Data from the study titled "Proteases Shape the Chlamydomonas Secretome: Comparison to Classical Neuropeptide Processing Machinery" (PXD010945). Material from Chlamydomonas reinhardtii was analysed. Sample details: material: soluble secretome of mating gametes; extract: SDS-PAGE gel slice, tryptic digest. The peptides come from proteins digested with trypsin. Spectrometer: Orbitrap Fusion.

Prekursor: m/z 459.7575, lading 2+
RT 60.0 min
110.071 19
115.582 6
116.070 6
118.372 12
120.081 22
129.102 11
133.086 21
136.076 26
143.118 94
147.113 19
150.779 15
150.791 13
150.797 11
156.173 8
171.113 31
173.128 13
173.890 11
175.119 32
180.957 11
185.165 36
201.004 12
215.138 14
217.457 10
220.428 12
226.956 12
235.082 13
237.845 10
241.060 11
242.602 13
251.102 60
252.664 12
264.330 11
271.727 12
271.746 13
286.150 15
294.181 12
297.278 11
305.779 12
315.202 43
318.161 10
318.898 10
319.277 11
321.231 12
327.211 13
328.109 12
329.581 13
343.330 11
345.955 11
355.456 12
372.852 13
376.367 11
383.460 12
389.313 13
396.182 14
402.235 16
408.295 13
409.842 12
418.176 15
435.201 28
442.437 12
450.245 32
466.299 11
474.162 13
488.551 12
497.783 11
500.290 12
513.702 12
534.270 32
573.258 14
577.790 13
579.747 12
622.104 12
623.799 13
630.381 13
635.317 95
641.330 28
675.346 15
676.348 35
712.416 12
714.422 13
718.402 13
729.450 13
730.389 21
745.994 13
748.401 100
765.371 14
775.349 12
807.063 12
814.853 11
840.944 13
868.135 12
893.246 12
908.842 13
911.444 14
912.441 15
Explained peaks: 175.119 (y1+ +R), 435.201 (y3+ +ME), 534.270 (y4+ +V), 635.317 (y5+ +T), 318.161 (y5++), 748.401 (y6+ +L), 171.113 (b2+ +AV), 286.150 (y2-H2O+), 418.176 (y3-NH3+), 730.389 (y6-H2O+), 466.299 (b5-H2O+), 143.118 (a2+)
Candidate: AVLTVMER (prob. 95%)
Elemental formula: C39H71N11O12S
Calculated monoisotopic mass: 917.5004 Da
Mass error: +0.0 ppm
Backbone bonds with an ion: 5 of 7
Protein match: Importin subunit alpha (CHLRE_02g094350v5, A0A2K3E1G3)
Protein positions: 389-396
Order taken from the database: A1-V2, M6-E7